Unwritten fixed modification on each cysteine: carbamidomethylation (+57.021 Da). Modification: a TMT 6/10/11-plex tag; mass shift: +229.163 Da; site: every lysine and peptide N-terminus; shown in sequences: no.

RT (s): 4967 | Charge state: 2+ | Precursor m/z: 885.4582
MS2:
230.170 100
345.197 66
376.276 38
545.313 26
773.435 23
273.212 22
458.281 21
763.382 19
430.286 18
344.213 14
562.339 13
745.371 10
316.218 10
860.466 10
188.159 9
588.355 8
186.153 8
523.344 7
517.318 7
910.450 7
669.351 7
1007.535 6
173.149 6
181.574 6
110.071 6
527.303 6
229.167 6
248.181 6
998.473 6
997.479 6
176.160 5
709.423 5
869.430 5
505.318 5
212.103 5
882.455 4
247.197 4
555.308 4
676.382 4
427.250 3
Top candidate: DISW(diox)FSPNGEK
Assignment confidence: 0.90
Monoisotopic mass: 1768.9038 Da
Error: -1.1 ppm
Bonds covered: 10 of 10
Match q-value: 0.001
From protein: Neural cell adhesion molecule 1 (Ncam1, P13595)
Protein positions: 51-61
Observed mass: 1768.902 Da
Identified fragments:
* 230.170 = intact tag
* 345.197 = b1
* 376.276 = y1
* 545.313 = b3
* 773.435 = y5
* 458.281 = b2
* 763.382 = b4
* 430.286 = a2
* 562.339 = y3
* 745.371 = b4-H2O
* 860.466 = y6
* 517.318 = a3
* 910.450 = b5
* 1007.535 = y7
* 527.303 = b3-H2O
* 997.479 = b6
* 505.318 = y2
* 212.103 = int. PN
* 882.455 = a5
* 676.382 = y4

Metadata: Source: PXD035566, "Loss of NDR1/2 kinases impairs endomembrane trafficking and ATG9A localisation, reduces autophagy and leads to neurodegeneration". The sample was taken from Mus musculus. Conditions of this sample: strain: C57BL/6J background; material: hippocampus; time: postnatal day 20; extract: total proteome (phospho-enrichment flow-through), high-pH reversed-phase fraction; tmt mix: 5 control and 5 Ndr1/2 double knockout hippocampi; fraction: high-pH fraction 4. The digestion used trypsin. The peptide ions were fragmented by HCD; the mass spectrometer was Orbitrap Eclipse.